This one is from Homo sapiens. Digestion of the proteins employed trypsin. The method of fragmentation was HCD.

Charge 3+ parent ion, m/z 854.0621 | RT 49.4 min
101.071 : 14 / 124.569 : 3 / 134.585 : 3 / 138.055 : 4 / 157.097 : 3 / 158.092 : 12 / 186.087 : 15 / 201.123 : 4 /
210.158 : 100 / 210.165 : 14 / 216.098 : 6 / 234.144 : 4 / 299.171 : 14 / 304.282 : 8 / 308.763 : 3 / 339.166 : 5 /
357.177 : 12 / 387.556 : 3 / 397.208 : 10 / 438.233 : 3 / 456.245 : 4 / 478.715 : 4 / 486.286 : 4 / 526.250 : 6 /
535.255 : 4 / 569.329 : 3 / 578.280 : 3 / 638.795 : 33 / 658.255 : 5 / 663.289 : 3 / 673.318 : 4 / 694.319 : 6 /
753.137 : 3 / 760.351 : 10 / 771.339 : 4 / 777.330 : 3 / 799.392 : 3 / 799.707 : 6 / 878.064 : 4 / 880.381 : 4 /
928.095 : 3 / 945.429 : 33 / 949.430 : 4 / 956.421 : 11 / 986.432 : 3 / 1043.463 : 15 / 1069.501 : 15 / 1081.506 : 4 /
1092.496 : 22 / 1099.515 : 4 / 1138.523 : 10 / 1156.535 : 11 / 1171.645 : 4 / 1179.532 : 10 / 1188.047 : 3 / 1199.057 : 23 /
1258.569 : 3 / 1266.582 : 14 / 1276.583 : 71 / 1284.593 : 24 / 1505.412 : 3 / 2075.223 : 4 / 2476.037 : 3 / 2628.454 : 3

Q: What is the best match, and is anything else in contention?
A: NAINYHQDLSQPSFGQSFEYSK [very strong, 99%]

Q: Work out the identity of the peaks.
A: imm(Q) (101.071), a2 (158.092), b2 (186.087), int LS (201.123), int SQ (216.098), y2 (234.144), b3 (299.171), int QDL (357.177), y3 (397.208), b8++ (478.715), y4 (526.250), b9++ (535.255), y11++ (638.795), y5 (673.318), y6 (760.351), y8 (945.429), b8 (956.421), b9 (1069.501), y9 (1092.496), b10-H2O (1138.523), b10 (1156.535), y10 (1179.532), y20++ (1188.047), y11-H2O (1258.569), b11-H2O (1266.582), y11 (1276.583), b11 (1284.593)